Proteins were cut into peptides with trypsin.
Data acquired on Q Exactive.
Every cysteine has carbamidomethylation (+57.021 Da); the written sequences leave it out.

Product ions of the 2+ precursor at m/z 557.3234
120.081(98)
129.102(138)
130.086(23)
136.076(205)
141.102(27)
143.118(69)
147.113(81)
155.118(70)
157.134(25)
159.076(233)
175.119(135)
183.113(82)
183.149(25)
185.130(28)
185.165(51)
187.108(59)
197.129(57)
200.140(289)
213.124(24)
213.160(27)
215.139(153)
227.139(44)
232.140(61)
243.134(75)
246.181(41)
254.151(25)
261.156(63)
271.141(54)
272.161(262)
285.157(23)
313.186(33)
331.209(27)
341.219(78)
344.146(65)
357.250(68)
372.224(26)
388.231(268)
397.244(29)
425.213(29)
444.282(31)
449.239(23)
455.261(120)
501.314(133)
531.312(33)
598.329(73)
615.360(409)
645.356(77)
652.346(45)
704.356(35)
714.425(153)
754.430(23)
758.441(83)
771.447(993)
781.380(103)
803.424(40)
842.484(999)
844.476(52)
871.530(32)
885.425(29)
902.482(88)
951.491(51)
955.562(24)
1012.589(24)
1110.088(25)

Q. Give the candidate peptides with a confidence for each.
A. TGLAGVNLGVGR
ID confidence: 99%
Other possibilities: none

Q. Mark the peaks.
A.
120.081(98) ?
129.102(138) ?
130.086(23) ?
136.076(205) ?
141.102(27) ?
143.118(69) ?
147.113(81) ?
155.118(70) ?
157.134(25) internal-LA-CO
159.076(233) b2
175.119(135) y1
183.113(82) ?
183.149(25) ?
185.130(28) internal-LA
185.165(51) ?
187.108(59) ?
197.129(57) ?
200.140(289) ?
213.124(24) ?
213.160(27) ?
215.139(153) ?
227.139(44) ?
232.140(61) y2
243.134(75) ?
246.181(41) ?
254.151(25) b3-H2O
261.156(63) ?
271.141(54) internal-GVN
272.161(262) b3
285.157(23) internal-NLG
313.186(33) ?
331.209(27) y3
341.219(78) internal-LAGV
344.146(65) ?
357.250(68) ?
372.224(26) ?
388.231(268) y4
397.244(29) ?
425.213(29) ?
444.282(31) ?
449.239(23) ?
455.261(120) ?
501.314(133) y5
531.312(33) ?
598.329(73) y6-NH3
615.360(409) y6
645.356(77) ?
652.346(45) ?
704.356(35) ?
714.425(153) y7
754.430(23) ?
758.441(83) ?
771.447(993) y8
781.380(103) ?
803.424(40) ?
842.484(999) y9
844.476(52) ?
871.530(32) ?
885.425(29) ?
902.482(88) ?
951.491(51) ?
955.562(24) y10
1012.589(24) y11
1110.088(25) ?
Apparently also in the isolation window: YGIENLYSR/2 at m/z 557.78, with 425.213: y3, 652.346: y5, 781.380: y6, 951.491: y8